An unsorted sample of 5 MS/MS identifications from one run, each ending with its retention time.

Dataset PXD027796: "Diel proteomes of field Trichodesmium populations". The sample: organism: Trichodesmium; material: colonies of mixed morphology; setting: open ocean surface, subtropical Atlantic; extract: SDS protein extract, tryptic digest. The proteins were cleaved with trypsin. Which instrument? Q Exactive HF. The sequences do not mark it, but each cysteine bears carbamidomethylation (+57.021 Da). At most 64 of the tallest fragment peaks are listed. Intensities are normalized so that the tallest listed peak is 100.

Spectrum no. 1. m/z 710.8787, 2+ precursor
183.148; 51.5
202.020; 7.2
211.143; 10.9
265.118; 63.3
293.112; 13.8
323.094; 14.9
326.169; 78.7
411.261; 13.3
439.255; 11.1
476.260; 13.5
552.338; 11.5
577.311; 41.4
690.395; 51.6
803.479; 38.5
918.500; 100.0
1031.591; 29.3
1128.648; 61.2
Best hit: YEPLDLLTAMVR (prob. 99%)
Assigned peaks: 476.260 y4, 577.311 y5 +T, 690.395 y6 +L, 803.479 y7 +L, 918.500 y8 +D, 1031.591 y9 +L, 1128.648 y10 +P, 293.112 b2 +YE, 265.118 a2, 183.148 int(PL-CO), 211.143 int(PL), 326.169 int(PLD), 439.255 int(PLDL), 552.338 int(PLDLL)
RT (min): 202.1

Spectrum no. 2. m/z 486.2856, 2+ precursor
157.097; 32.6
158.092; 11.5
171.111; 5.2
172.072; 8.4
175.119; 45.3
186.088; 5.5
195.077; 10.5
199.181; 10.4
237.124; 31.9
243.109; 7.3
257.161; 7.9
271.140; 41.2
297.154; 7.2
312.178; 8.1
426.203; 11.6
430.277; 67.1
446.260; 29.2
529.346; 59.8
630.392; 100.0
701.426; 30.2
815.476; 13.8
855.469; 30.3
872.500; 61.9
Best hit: VGNATVGVVR (prob. 99%)
Assigned peaks: 175.119 y1 +R, 430.277 y4 +GVV, 529.346 y5 +V, 630.392 y6 +T, 701.426 y7 +A, 815.476 y8 +N, 872.500 y9 +G, 157.097 b2 +VG, 271.140 b3 +N, 158.092 y1-NH3, 257.161 y2-NH3, 855.469 y9-NH3, 172.072 int(GN), 186.088 int(NA), 243.109 int(GNA)
RT (min): 52.6

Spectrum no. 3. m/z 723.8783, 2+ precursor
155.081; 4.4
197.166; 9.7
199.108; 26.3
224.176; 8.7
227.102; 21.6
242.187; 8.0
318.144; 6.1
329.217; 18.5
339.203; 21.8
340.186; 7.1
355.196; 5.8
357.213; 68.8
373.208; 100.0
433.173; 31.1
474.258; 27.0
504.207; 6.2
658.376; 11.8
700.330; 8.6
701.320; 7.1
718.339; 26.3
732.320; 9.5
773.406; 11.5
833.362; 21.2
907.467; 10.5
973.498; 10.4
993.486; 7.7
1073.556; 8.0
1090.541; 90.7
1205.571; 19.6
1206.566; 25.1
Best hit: KIDPGYDALTPEK (prob. 99%)
Assigned peaks: 373.208 y3 +PEK, 474.258 y4 +T, 658.376 y6 +AL, 773.406 y7 +D, 993.486 y9 +GY, 1090.541 y10 +P, 1205.571 y11 +D, 242.187 b2 +KI, 357.213 b3 +D, 973.498 b9, 355.196 y3-H2O, 224.176 b2-H2O, 339.203 b3-H2O, 340.186 b3-NH3, 329.217 a3, 155.081 int(PG), 199.108 int(TP), 227.102 int(PE), 318.144 int(PGY), 433.173 int(DPGY), 504.207 int(PGYDA), 1206.566 y11 M+1
RT (min): 85.1

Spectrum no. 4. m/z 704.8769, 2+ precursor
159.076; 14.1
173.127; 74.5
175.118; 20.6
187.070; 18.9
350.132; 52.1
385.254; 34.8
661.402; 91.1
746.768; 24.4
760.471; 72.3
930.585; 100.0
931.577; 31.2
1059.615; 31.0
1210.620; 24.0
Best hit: GEYEGLVYLPIR (prob. 99%)
Assigned peaks: 175.118 y1 +R, 385.254 y3 +PI, 661.402 y5 +YL, 760.471 y6 +V, 930.585 y8 +GL, 1059.615 y9 +E, 187.070 b2 +GE, 350.132 b3 +Y, 159.076 a2
RT (min): 168.8

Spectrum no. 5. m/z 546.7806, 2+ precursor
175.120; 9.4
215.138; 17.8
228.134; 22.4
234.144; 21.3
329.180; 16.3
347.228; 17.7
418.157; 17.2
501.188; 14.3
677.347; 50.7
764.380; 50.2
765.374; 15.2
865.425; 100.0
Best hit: GGITSNDTLSK (prob. 99%)
Assigned peaks: 234.144 y2 +SK, 347.228 y3 +L, 677.347 y6 +NDT, 764.380 y7 +S, 865.425 y8 +T, 228.134 b3 +GGI, 329.180 b4 +T, 215.138 int(IT), 418.157 int(TSND)
RT (min): 49.7